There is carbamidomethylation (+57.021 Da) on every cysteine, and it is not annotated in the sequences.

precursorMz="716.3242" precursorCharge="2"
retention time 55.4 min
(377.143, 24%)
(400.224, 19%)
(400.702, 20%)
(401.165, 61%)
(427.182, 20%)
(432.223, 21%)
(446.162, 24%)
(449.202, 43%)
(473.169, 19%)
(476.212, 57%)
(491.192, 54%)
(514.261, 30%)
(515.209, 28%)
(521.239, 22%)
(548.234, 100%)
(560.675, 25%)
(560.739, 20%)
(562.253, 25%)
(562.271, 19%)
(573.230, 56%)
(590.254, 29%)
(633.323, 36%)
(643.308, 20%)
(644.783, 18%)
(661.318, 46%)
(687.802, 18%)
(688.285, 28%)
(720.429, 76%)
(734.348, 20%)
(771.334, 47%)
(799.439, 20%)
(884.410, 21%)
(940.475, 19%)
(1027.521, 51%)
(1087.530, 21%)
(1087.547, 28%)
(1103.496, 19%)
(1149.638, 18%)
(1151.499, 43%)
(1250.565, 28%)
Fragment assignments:
m/z 377.143: internal GGFD
m/z 401.165: b4
m/z 432.223: internal FING
m/z 548.234: b5
m/z 633.323: a6
m/z 643.308: b6-H2O
m/z 661.318: b6
m/z 771.334: y7
m/z 884.410: y8
m/z 1151.499: b11
m/z 1250.565: b12
Peptide: GDLDFINGGFDVY [high, 90%]
Formula: C66H90N14O22 | Mass error: -1.1 ppm | Share of listed intensity explained: 35% | Backbone bonds with an ion: 5 of 12 | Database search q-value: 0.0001 | Protein: TonB-dependent receptor (CCNA_02910, A0A0H3CBS1) | Organism: Caulobacter vibrioides | Order not fixed by the main ion series: G1-D4, N7-D11

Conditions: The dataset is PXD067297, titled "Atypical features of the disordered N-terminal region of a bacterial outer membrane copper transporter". In terms of species, the sample is from Caulobacter vibrioides NA1000. Conditions of this sample: strain: NA1000; medium: PYE. The digest was prepared with trypsin. Spectra were acquired on timsTOF Pro.